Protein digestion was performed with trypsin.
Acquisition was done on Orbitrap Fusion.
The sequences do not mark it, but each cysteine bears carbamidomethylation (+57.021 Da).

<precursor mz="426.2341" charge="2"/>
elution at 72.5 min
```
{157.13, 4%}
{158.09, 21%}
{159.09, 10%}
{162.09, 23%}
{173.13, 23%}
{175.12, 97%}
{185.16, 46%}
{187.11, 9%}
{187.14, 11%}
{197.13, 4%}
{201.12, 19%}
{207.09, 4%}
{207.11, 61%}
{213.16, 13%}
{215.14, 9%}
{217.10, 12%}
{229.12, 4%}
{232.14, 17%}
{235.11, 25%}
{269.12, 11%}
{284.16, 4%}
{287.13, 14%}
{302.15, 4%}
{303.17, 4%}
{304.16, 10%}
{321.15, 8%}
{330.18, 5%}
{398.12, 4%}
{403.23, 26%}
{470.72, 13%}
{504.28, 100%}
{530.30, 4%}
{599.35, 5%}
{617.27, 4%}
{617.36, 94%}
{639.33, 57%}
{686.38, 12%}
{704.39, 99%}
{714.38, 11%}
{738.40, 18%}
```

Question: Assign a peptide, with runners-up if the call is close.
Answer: FSLTVER
Certainty: confident, 99%

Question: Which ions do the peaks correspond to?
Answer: y1 at 175.12 | y2 at 304.16 | y3 at 403.23 | y4 at 504.28 | y5 at 617.36 | y6 at 704.39 | b2 at 235.11 | y1-NH3 at 158.09 | y2-NH3 at 287.13 | y5-H2O at 599.35 | y6-H2O at 686.38 | b2-H2O at 217.10 | b3-H2O at 330.18 | b5-H2O at 530.30 | a2 at 207.11 | internal-SL-CO at 173.13 | internal-LT-CO at 187.14 | internal-LT-H2O at 197.13 | internal-SL at 201.12 | internal-LT at 215.14 | internal-VE at 229.12

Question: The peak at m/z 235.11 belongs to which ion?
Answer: At m/z 235.11: b2, corresponding to the first 2 residues (FS), charge 1+.

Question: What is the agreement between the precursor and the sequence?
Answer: Compared with the calculated m/z (426.2347), the error amounts to -1.4 ppm.